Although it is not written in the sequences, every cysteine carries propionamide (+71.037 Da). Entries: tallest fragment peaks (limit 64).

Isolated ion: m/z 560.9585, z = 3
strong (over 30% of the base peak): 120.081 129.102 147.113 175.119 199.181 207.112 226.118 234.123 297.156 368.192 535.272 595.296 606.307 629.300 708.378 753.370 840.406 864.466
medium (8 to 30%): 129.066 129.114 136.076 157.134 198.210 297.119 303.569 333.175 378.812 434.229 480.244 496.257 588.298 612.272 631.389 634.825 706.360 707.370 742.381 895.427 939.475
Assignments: 147.11: y1, 333.18: y3, 434.23: y4, 535.27: y5, 606.31: y6, 753.37: y7, 840.41: y8, 939.48: y9, 629.30: b6, 742.38: b7, 129.10: y1-H2O, 588.30: y6-H2O, 368.19: y7-H2O^2, 612.27: b6-NH3, 234.12: a2, 226.12: PQ internal, 297.16: PQA internal, 120.08: Imm-F
Putative peptide: NFPQAALVSFATTGEK (99%)
Modified residues: none
Precursor error: +1.1 ppm
Matched intensity: 58%
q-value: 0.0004

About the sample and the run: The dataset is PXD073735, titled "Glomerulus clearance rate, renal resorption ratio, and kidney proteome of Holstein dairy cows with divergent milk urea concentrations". The sample analysed here came from Bos taurus. The sample: strain: German Holstein; material: kidney cortex and medulla; medium: total mixed ration, 15% crude protein. Proteins were subjected to digestion with trypsin. The instrument was Q Exactive HF.